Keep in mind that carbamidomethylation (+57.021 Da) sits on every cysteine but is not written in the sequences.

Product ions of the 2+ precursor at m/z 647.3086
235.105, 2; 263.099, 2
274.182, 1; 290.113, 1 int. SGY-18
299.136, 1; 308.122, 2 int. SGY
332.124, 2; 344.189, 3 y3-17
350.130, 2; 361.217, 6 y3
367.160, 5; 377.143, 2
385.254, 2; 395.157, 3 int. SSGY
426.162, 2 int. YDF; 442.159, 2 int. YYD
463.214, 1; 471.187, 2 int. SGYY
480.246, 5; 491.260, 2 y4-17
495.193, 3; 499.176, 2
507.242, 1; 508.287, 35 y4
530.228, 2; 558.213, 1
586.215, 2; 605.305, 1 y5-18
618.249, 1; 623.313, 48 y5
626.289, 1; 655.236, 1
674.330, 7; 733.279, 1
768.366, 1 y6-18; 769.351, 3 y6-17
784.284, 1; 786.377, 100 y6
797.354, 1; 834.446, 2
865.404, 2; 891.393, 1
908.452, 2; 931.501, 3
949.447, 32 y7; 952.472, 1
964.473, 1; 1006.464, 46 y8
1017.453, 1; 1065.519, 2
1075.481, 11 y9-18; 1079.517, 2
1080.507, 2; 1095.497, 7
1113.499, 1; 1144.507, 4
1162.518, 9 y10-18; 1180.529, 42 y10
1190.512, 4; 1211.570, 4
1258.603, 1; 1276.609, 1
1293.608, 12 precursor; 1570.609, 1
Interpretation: LSSGYYDFSVR
Confidence in the match: confident, 99%
Modified residues: none
Mass error: -0.8 ppm
Matched intensity: 80%
Cleavages seen: 7 of 10
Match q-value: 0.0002
Protein's organism: Mus musculus
Residues whose order the peaks leave open: S9-R11

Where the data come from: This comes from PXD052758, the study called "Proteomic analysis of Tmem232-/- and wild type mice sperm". The sample was obtained from Mus musculus. Experimental condition: material: sperm from caudal epididymis; time: 8 weeks old; multiplexed genotypes: Tmem232 knockout and wild type. The digesting enzyme was trypsin. Data acquired on timsTOF Pro. Multiply charged fragments may be listed at their singly charged m/z, since the data were charge-deconvoluted.